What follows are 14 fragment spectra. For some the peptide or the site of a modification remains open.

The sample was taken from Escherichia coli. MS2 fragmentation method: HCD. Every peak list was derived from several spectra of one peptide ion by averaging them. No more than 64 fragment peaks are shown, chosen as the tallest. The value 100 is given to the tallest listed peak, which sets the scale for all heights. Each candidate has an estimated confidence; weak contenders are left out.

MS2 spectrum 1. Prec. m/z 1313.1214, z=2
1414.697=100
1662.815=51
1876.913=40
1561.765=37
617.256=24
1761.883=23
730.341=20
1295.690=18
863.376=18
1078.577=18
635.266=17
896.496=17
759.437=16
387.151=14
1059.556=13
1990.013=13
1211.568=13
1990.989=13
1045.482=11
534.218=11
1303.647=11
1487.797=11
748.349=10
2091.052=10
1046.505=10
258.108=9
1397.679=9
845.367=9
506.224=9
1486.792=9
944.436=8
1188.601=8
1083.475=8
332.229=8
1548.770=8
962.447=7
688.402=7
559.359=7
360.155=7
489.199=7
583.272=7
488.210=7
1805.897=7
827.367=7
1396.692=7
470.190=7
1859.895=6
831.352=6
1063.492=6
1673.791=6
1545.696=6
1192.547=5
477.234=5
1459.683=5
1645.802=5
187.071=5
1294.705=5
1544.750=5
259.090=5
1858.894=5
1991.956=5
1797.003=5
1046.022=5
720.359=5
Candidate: AGEEFTIDVTFPEEYHAEN[+0.9840]LKGK
Conf.: 0.90
Mods: deamidation on N19; Calculated monoisotopic mass: 2624.2282 Da; Protein match: Trigger factor (tig, P0A850)
Peak identities:
- b3, 258.108
- y3, 332.229
- b4, 387.151
- int. FTID, 477.234
- a5, 506.224
- b5, 534.218
- b6-H2O, 617.256
- b6, 635.266
- a7, 720.359
- b7-H2O, 730.341
- b7, 748.349
- b8-H2O, 845.367
- b8, 863.376
- b9-H2O, 944.436
- b9, 962.447
- b10-H2O, 1045.482
- y18^2, 1046.505
- b10, 1063.492
- b11-H2O, 1192.547
- b21^2, 1211.568
- y12-H2O, 1397.679
- y13-H2O, 1544.750
- y16-H2O, 1859.895
- y17, 1990.989

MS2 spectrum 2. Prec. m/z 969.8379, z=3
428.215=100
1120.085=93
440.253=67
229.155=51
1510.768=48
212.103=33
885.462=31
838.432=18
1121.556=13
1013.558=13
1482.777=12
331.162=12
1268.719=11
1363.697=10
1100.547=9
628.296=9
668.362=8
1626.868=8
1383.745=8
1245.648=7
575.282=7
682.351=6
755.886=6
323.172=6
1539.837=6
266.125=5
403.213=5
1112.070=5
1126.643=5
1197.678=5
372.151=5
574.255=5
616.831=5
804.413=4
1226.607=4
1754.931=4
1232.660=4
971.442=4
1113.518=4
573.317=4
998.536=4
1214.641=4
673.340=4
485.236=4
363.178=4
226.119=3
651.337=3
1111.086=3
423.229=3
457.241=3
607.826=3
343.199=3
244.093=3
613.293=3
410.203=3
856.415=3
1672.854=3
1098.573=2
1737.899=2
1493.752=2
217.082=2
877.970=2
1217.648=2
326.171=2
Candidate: AGDQIQSGVDAAIKPGNTLPMRNIPVGST
Conf.: 0.90
Mods: none; Calculated monoisotopic mass: 2906.4920 Da; Protein match: Large ribosomal subunit protein uL2 (rplB, P60422)
Peak identities:
- b3, 244.093
- b4, 372.151
- a5, 457.241
- b5, 485.236
- b6, 613.293
- b9, 856.415
- b10, 971.442
- b12, 1113.518
- b13, 1226.607

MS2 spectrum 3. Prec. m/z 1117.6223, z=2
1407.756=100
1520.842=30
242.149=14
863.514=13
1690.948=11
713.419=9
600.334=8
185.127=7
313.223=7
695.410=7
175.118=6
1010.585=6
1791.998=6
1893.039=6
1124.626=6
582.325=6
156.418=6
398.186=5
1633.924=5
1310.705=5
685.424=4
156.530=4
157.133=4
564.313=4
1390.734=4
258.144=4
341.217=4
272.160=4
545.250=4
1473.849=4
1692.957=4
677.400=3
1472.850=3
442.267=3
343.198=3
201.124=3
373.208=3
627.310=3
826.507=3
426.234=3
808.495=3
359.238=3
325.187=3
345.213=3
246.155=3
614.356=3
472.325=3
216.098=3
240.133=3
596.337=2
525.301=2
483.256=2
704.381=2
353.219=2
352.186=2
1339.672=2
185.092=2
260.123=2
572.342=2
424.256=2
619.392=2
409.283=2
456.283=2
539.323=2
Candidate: ALGVTTGILPWN[+0.9840]FPFFLIAR
Conf.: 0.99
Mods: deamidation on N12; Calculated monoisotopic mass: 2233.2299 Da; Protein match: Lactaldehyde dehydrogenase (aldA, P25553)
Peak identities:
- a2, 157.133
- y1, 175.118
- b2, 185.127
- int. GVT-H2O, 240.133
- b3, 242.149
- y2, 246.155
- int. GVT, 258.144
- int. TTG, 260.123
- int. TGI, 272.160
- a4, 313.223
- b4, 341.217
- y3, 359.238
- int. TTGI, 373.208
- b5-H2O, 424.256
- b5, 442.267
- y4, 472.325
- b6-H2O, 525.301
- a7, 572.342
- b7-H2O, 582.325
- b7, 600.334
- y5, 619.392
- a8, 685.424
- b8-H2O, 695.410
- b8, 713.419
- b9-H2O, 808.495
- b9, 826.507
- y7, 863.514
- y8, 1010.585

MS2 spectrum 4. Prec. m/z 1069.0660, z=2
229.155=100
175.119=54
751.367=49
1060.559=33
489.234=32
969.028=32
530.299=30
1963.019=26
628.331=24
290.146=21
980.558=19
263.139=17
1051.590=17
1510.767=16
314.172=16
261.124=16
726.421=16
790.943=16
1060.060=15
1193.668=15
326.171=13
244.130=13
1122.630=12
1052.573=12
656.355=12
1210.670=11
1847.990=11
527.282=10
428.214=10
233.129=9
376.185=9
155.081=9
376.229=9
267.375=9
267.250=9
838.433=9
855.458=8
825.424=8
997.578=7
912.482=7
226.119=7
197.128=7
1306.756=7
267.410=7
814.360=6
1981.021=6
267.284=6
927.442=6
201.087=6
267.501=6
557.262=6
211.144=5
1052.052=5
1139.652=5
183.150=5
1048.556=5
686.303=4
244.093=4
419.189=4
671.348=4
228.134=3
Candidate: AEINEEQLAAAPVIIREDR
Conf.: 0.99
Mods: none; Calculated monoisotopic mass: 2136.1175 Da
Peak identities:
- y1, 175.119
- int. PV, 197.128
- b2, 201.087
- int. IN, 228.134
- int. NE, 244.093
- y2, 290.146
- b3, 314.172
- y3, 419.189
- b4, 428.214
- b5, 557.262
- y5-NH3, 671.348
- b6, 686.303
- y13^2, 726.421
- y14^2, 790.943
- b7, 814.360
- y15^2, 855.458
- y16^2, 912.482
- b8, 927.442
- y17^2, 969.028
- y8-NH3, 980.558
- y8, 997.578
- y9-NH3, 1051.590
- prec-H2O^2, 1060.060
- prec-NH3^2, 1060.559
- y10-NH3, 1122.630
- y10, 1139.652
- y11-NH3, 1193.668
- y12-NH3, 1306.756
- b17, 1847.990
- b18, 1963.019

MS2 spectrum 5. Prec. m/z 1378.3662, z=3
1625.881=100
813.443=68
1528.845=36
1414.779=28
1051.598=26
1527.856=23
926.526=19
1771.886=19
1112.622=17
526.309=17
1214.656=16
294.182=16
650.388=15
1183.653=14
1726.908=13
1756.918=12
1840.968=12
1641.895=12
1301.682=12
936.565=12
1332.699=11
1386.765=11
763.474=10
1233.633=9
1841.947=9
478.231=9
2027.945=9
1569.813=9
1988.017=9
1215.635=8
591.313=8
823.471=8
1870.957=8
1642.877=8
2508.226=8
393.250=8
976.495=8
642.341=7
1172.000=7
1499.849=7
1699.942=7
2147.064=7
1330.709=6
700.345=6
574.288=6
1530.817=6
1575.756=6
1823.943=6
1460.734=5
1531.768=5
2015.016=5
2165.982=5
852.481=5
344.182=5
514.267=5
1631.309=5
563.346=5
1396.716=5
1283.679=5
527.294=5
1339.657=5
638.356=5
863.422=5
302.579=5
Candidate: ANIARPSILDYSILNDNGSMFNTPPTFAWYLSGLVFK
Conf.: 0.99
Mods: none; Calculated monoisotopic mass: 4132.0768 Da
Peak identities:
- y2, 294.182
- y3, 393.250
- int. PPTFA, 514.267
- b5, 526.309
- y5, 563.346
- b12-H2O^2, 642.341
- y6, 650.388
- int. PPTFAW, 700.345
- y7, 763.474
- y14^2, 813.443
- b8, 823.471
- y8, 926.526
- b9, 936.565
- b10, 1051.598
- y9, 1112.622
- y10, 1183.653
- b11, 1214.656
- b12-H2O, 1283.679
- b12, 1301.682
- y11, 1330.709
- a13, 1386.765
- b13, 1414.779
- a14, 1499.849
- b14, 1527.856
- y13, 1528.845
- y14, 1625.881
- b15, 1641.895
- b15 isotope, 1642.877
- y15, 1726.908
- b16, 1756.918
- y16-NH3, 1823.943
- y16, 1840.968
- y16 isotope, 1841.947
- b17, 1870.957
- y17, 1988.017
- b19, 2015.016
- b23, 2508.226

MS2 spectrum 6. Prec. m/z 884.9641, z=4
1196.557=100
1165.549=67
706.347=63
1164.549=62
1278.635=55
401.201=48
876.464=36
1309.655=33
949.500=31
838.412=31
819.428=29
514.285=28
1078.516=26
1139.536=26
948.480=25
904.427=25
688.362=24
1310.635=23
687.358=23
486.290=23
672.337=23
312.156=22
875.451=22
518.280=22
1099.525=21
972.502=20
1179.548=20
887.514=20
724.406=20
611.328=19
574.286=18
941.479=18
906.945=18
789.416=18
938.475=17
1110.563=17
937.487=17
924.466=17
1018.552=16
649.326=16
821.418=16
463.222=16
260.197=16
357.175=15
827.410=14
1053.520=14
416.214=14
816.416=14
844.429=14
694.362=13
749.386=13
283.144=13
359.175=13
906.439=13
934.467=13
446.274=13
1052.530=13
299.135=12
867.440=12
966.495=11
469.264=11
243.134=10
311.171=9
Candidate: AITDLPLPQPVVN[+0.9840]NPSVMINLIGSDVNYDWLK
Conf.: 0.35
Next best: AITDLPLPQPVVNN[+0.9840]PSVMINLIGSDVNYDWLK - 0.30; AITDLPLPQPVVNNPSVMIN[+0.9840]LIGSDVNYDWLK - 0.25
Protein match: N5-carboxyaminoimidazole ribonucleotide synthase (purK, P09029)
Peak identities under the best match:
- y2, 260.197
- int. NPS, 299.135
- int. MIN, 359.175
- b4, 401.201
- y3, 446.274
- a5, 486.290
- b5, 514.285
- b6, 611.328
- y5-H2O, 706.347
- b7, 724.406
- y14-H2O^2, 816.416
- y6, 838.412
- y7, 937.487
- y7 isotope, 938.475
- y8, 1052.530
- y8 isotope, 1053.520
- y9, 1139.536
- y10-NH3, 1179.548
- y10, 1196.557
- y11, 1309.655

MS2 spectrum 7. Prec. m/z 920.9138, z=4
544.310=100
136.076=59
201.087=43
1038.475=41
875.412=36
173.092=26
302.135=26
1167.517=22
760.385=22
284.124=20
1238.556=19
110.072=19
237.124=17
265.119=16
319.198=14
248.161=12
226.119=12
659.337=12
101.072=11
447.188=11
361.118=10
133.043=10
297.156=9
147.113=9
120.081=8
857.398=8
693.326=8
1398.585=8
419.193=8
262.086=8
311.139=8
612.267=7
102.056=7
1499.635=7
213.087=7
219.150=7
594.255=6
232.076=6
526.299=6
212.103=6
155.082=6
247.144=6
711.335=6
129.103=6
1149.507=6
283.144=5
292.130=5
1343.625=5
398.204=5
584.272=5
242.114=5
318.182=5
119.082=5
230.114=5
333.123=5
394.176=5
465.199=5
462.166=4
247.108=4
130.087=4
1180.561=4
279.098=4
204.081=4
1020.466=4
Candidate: AETYFVALDDTGHVINSGYQTC[+57.0215]AEYDTDPQATK
Conf.: 0.99
Mods: carbamidomethylation on C22; Calculated monoisotopic mass: 3679.6261 Da
Peak identities:
- imm Q, 101.072
- imm E, 102.056
- imm H, 110.072
- imm F, 120.081
- y1-H2O, 129.103
- y1-NH3, 130.087
- imm C(cam), 133.043
- imm Y, 136.076
- y1, 147.113
- a2, 173.092
- b2, 201.087
- int. C[+57.0215]A-CO, 204.081
- int. QT-H2O, 212.103
- int. DP, 213.087
- int. FV-CO, 219.150
- int. PQ, 226.119
- int. QT, 230.114
- int. C[+57.0215]A, 232.076
- int. TY-CO, 237.124
- int. TY-H2O, 247.108
- int. FV, 247.144
- y2, 248.161
- int. TC[+57.0215], 262.086
- int. TY, 265.119
- int. YD, 279.098
- int. YF-CO, 283.144
- b3-H2O, 284.124
- int. YQ, 292.130
- int. PQA, 297.156
- b3, 302.135
- int. YF, 311.139
- int. FVA, 318.182
- y3, 319.198
- int. TC[+57.0215]A, 333.123
- int. C[+57.0215]AE, 361.118
- int. PQAT, 398.204
- b4-H2O, 447.188
- int. TC[+57.0215]AE, 462.166
- b4, 465.199
- y5-H2O, 526.299
- y5, 544.310
- a5, 584.272
- b5-H2O, 594.255
- b5, 612.267
- y6, 659.337
- b6-H2O, 693.326
- b6, 711.335
- y7, 760.385
- y8-H2O, 857.398
- y8, 875.412
- y9-H2O, 1020.466
- y9, 1038.475
- y10-H2O, 1149.507
- y10, 1167.517
- y11, 1238.556
- y12, 1398.585
- y13, 1499.635

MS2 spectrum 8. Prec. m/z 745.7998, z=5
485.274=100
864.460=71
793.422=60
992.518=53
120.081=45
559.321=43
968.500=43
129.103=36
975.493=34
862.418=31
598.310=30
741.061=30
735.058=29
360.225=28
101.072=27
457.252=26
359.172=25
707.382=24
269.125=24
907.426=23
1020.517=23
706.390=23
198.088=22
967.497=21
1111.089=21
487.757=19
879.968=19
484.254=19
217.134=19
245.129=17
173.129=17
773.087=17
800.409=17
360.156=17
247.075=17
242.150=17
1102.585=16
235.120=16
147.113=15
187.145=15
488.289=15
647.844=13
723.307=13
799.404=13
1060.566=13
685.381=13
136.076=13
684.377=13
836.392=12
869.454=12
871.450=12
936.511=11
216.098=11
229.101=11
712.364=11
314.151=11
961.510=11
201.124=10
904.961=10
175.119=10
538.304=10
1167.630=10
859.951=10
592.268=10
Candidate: AGIKDPHFTLDVENKPPFITIAQSIQASFAQGGVK
Conf.: 0.99
Mods: none; Calculated monoisotopic mass: 3723.9624 Da
Peak identities:
- a2, 101.072
- imm F, 120.081
- y1-H2O, 129.103
- y1, 147.113
- int. SI-CO, 173.129
- int. QS-H2O, 198.088
- int. SI, 201.124
- int. QS, 216.098
- int. PF-CO, 217.134
- int. PH, 235.120
- b3, 242.150
- int. PF, 245.129
- int. AQGG, 314.151
- y4, 360.225
- b9^2, 484.254
- b5, 485.274
- y10-H2O^2, 487.757
- y5, 488.289
- y6, 559.321
- b11^2, 598.310
- b12^2, 647.844
- y7, 706.390
- b19^3, 707.382
- b13^2, 712.364
- b20^3, 741.061
- y8, 793.422
- y9, 864.460
- b9, 967.497
- y10-NH3, 975.493
- y10, 992.518
- b19^2, 1060.566
- b20-NH3^2, 1102.585
- b20^2, 1111.089
- b21^2, 1167.630

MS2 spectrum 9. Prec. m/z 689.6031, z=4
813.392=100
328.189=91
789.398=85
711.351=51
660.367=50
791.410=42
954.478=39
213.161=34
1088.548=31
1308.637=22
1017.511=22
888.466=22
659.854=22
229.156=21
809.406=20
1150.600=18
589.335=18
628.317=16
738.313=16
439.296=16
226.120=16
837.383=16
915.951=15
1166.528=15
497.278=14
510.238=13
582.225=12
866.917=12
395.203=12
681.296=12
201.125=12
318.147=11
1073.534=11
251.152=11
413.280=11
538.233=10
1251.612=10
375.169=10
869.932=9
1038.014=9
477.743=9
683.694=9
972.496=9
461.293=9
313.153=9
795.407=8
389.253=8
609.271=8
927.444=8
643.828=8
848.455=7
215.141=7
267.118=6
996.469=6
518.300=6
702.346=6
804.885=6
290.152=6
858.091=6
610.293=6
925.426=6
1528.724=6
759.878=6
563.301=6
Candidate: ALPAGSLAMIVGGHSQDPVYMAAENKK
Conf.: 0.99
Mods: none; Calculated monoisotopic mass: 2754.3833 Da
Peak identities:
- int. PAG, 226.120
- int. PAGS, 313.153
- y3, 389.253
- y8^2, 477.743
- b6, 497.278
- y4, 518.300
- y5, 589.335
- y6, 660.367
- y7, 791.410
- y17^2, 915.951
- y8, 954.478
- y18^2, 972.496
- y19^2, 1038.014
- y20^2, 1073.534
- y10, 1150.600

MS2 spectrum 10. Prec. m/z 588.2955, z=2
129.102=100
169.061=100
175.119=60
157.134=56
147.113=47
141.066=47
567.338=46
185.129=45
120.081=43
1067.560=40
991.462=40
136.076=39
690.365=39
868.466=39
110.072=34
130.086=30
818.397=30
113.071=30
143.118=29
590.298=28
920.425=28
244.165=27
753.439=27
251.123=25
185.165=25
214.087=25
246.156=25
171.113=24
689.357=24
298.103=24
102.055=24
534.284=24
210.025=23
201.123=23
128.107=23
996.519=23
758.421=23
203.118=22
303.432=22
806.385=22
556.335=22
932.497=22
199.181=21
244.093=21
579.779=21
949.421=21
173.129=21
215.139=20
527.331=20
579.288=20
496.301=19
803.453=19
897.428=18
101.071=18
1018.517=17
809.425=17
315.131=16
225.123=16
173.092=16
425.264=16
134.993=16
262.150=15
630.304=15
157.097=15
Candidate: ALANGNELMSR
Conf.: 0.99
Mods: none; Calculated monoisotopic mass: 1174.5765 Da
Peak identities:
- imm E, 102.055
- a2, 157.134
- y1, 175.119
- b2, 185.129
- y2, 262.150
- prec-H2O^2, 579.288
- prec-NH3^2, 579.779
- y7, 806.385
- y8, 920.425
- y9, 991.462

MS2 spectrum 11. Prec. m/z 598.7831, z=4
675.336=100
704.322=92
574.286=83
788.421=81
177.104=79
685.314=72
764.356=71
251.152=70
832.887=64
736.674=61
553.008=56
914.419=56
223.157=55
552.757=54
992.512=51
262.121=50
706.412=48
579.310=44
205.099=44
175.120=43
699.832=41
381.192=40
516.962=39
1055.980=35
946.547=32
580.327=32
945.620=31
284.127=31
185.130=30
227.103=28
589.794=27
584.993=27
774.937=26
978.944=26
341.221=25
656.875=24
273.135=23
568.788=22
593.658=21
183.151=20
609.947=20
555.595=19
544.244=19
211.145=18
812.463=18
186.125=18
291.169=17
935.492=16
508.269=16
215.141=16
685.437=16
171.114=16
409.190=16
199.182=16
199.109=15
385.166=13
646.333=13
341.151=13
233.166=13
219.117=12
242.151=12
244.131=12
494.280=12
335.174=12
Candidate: ALPGPEYHEFDRASQDAFWR
Conf.: 0.99
Mods: none; Calculated monoisotopic mass: 2391.1032 Da; Protein match: 5-oxoprolinase subunit C (pxpC, P75745)
Peak identities:
- y1, 175.120
- b2, 185.130
- int. GPE, 284.127
- y3, 508.269
- int. PGPEY, 544.244
- y18^4, 552.757
- y18^4 isotope, 553.008
- y13^3, 555.595
- y9^2, 568.788
- y4, 579.310
- y14^3, 609.947
- y16^3, 685.314
- y11^2, 699.832
- y17^3, 704.322
- y18^3, 736.674
- y12^2, 764.356
- y13^2, 832.887
- y14^2, 914.419
- y15^2, 978.944
- y17^2, 1055.980

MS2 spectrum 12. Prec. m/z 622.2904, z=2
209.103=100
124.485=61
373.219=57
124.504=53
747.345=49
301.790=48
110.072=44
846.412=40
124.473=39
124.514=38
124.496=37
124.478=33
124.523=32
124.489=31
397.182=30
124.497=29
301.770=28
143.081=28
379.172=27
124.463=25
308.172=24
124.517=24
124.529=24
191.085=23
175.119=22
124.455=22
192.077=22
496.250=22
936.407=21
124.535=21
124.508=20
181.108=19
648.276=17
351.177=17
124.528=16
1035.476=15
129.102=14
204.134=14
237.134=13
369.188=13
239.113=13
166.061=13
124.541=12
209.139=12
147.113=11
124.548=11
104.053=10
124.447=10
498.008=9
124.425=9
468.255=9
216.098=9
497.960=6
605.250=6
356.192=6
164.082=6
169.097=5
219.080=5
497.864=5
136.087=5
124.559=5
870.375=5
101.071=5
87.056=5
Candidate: AHVSMINGDDGK
Conf.: 0.90
Mods: none; Calculated monoisotopic mass: 1242.5663 Da; Protein match: Glutamate--tRNA ligase (gltX, P04805)
Peak identities:
- imm N, 87.056
- imm M, 104.053
- imm H, 110.072
- y1-H2O, 129.102
- y1, 147.113
- a2, 181.108
- y2, 204.134
- b2, 209.103
- b3, 308.172
- b8-NH3^2, 397.182
- y6, 605.250
- y9, 936.407
- y10, 1035.476

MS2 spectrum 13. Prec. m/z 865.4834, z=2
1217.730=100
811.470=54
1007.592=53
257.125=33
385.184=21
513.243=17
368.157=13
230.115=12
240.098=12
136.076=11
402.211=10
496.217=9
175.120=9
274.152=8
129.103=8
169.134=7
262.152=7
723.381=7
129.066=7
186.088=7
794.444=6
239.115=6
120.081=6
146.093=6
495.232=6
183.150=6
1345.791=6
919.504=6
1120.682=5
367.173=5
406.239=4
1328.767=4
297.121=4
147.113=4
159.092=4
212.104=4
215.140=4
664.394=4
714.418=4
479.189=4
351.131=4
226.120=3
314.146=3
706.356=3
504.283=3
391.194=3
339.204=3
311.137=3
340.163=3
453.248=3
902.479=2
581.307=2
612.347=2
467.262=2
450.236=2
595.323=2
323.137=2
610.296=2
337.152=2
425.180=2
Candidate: AGQQQPLPVPPLLESR
Conf.: 0.99
Mods: none; Calculated monoisotopic mass: 1728.9523 Da; Protein match: Cell division protein FtsP (ftsP, P26648)
Peak identities:
- b2, 129.066
- y1, 175.120
- int. GQ, 186.088
- int. QP, 226.120
- b3-H2O, 239.115
- b3-NH3, 240.098
- b3, 257.125
- y2, 262.152
- int. GQQ, 314.146
- int. QPL, 339.204
- b4-H2O, 367.173
- b4-NH3, 368.157
- b4, 385.184
- y3, 391.194
- int. QQPL, 467.262
- b5-H2O, 495.232
- b5-NH3, 496.217
- y4, 504.283
- b5, 513.243
- b6, 610.296
- y12-H2O^2, 664.394
- b7-NH3, 706.356
- y6, 714.418
- b7, 723.381
- y7-NH3, 794.444
- y7, 811.470
- b9-NH3, 902.479
- b9, 919.504
- y9, 1007.592
- y10, 1120.682
- y11, 1217.730
- y12-NH3, 1328.767
- y12, 1345.791

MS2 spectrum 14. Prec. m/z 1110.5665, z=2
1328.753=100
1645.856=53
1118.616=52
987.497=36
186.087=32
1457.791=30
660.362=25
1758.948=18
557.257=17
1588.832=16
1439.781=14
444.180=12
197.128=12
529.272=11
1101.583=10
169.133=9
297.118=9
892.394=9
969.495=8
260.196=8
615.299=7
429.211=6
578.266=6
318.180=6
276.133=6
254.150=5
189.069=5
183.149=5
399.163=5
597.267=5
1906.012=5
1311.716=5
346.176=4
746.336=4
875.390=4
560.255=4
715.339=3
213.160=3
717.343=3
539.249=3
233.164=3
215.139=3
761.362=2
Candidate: AN[+0.9840]QFLGMEPLPTFIAN[+0.9840]DVIK
Conf.: 0.85
Mods: deamidation on N2 and deamidation on N16; Calculated monoisotopic mass: 2219.1184 Da; Protein match: NADPH:quinone oxidoreductase MdaB (mdaB, P0AEY5)
Peak identities:
- int. GM, 189.069
- int. VI, 213.160
- y2, 260.196
- int. QF, 276.133
- b3-H2O, 297.118
- int. FLG, 318.180
- int. PTF, 346.176
- y6, 660.362
- b7-NH3, 746.336
- b8, 892.394
- prec-H2O^2, 1101.583
- y10, 1118.616
- y12-NH3, 1311.716
- y12, 1328.753
- y13-H2O, 1439.781
- y13, 1457.791
- y14, 1588.832
- y15, 1645.856
- y16, 1758.948
- y17, 1906.012